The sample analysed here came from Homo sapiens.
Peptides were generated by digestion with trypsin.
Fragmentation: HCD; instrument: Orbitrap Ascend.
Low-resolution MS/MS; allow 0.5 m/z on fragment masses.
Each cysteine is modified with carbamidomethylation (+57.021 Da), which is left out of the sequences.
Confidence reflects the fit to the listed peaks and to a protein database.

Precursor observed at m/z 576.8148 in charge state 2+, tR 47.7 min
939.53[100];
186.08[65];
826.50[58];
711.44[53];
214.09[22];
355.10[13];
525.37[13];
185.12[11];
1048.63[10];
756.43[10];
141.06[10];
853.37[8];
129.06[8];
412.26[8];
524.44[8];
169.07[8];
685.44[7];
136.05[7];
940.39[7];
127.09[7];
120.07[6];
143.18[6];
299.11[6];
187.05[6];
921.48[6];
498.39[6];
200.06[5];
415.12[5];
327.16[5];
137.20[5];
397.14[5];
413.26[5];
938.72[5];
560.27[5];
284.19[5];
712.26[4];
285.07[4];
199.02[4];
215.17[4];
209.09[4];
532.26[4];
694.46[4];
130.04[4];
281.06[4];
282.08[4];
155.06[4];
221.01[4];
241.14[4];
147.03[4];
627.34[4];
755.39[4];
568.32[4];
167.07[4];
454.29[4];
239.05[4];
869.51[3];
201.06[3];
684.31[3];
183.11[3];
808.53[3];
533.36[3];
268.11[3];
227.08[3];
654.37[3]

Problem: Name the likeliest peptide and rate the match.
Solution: NVLDGELLNR(+10.01) (confidence 0.99)

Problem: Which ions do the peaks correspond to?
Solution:
167.07	y1-H2O
185.12	y1
186.08	a2
214.09	b2
327.16	b3
412.26	y3
525.37	y4
654.37	y5
694.46	y6-NH3
711.44	y6
712.26	y6 iso1
826.50	y7
921.48	y8-H2O
939.53	y8
940.39	y8 iso1